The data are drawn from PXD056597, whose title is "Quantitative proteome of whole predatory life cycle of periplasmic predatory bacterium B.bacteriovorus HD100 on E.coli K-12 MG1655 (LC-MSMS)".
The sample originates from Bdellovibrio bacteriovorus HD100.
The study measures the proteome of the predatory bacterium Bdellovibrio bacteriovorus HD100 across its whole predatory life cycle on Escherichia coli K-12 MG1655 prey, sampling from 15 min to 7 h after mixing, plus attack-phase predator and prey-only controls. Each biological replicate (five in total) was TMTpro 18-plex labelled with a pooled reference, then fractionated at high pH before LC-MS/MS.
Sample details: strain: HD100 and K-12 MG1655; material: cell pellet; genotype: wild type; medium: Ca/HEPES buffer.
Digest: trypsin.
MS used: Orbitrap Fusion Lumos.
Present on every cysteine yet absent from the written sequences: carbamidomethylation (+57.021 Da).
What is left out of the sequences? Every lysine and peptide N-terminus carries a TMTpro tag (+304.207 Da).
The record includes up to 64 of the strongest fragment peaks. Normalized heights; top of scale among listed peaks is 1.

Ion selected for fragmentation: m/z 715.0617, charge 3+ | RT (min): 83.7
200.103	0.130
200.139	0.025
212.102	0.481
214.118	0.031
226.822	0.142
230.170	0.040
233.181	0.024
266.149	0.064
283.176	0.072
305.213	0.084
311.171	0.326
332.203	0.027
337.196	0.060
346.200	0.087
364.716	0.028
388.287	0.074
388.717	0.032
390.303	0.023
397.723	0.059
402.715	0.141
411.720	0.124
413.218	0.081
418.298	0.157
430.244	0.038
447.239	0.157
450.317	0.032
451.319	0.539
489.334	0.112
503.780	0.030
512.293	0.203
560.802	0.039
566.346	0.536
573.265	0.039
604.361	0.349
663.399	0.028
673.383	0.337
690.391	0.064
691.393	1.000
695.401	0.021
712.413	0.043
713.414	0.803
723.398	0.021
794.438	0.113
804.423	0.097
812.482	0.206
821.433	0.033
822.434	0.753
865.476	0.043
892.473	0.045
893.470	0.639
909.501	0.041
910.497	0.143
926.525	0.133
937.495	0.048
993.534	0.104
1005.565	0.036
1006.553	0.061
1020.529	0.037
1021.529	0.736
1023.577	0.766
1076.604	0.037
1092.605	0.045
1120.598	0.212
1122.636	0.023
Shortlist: {"LADSMAQVPNVFDK": "firm, 99%"}
PTMs: only the fixed ones
Chemical formula: C83[13C]14H157N19[15N]4O28S
Theoretical neutral mass: 2142.1640 Da
Matched intensity: 84%
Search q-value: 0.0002
Protein match: PilC bacterial type II secretion system protein (pilC, Q6MMW2)
Position in protein: 118-131
Species: Bdellovibrio bacteriovorus
Residues whose order the peaks leave open: none
Peak assignments:
y1 451.319
y2 566.346
y3 713.414
y4 812.482
y5 926.525
y6 1023.577
y6(2+) 512.293
y7 1122.636
b1 418.298
b2 489.334
b3 604.361
b4 691.393
b5 822.434
b6 893.470
b7 1021.529
b8 1120.598
y3-18 695.401
y5-17 909.501
y6-18 1005.565
y6-17 1006.553
y6-17(2+) 503.780
b4-18 673.383
b5-18 804.423
a1 390.303
a4 663.399
a5 794.438
a6 865.476
a7 993.534
a8 1092.605
AQ internal 200.103
PN internal 212.102
NV internal 214.118
VPN internal 311.171
PNVFD internal 573.265
tag ion 305.213